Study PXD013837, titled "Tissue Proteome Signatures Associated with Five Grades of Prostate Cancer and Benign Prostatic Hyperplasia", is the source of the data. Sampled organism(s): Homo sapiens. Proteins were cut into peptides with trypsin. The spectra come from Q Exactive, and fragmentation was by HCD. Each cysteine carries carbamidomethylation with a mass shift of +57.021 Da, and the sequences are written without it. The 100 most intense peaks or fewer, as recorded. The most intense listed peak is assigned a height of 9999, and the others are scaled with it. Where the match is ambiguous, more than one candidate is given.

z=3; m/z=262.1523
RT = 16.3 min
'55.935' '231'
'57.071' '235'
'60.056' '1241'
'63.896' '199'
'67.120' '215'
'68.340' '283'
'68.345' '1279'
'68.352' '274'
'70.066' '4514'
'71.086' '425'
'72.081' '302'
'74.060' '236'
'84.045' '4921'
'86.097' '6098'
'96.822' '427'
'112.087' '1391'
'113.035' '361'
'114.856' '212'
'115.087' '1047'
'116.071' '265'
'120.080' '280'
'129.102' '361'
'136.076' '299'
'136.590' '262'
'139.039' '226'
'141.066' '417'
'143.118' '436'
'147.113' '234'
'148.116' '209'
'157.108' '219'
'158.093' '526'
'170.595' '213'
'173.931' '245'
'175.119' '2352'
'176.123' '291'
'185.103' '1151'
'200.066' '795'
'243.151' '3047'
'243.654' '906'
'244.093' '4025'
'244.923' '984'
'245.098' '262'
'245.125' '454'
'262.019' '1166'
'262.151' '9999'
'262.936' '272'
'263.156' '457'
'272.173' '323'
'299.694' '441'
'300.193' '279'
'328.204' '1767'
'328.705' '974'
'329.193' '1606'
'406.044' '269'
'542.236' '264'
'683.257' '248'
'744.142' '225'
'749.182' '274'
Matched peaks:
m/z 70.066: P immonium
m/z 84.045: E-H2O immonium
m/z 86.097: L/I immonium
m/z 112.087: R-NH3 immonium
m/z 136.590: y2++
m/z 157.108: y1-H2O
m/z 158.093: y1-NH3
m/z 175.119: y1
m/z 176.123: y1 isotope
m/z 243.151: y4++
m/z 243.654: y4++ isotope
m/z 262.151: p+++
m/z 272.173: y2
m/z 299.694: y5++
m/z 300.193: y5++ isotope
m/z 328.204: y6++
m/z 328.705: y6++ isotope
m/z 329.193: y3
Peptide: EGLRGPR [very high]
Molecular formula: C32H57N13O10
Share of listed intensity explained: 66%
Bonds covered: 6 of 6
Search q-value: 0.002
Species: Homo sapiens
Measured neutral mass: 783.435 Da
Residues the ladder does not order: none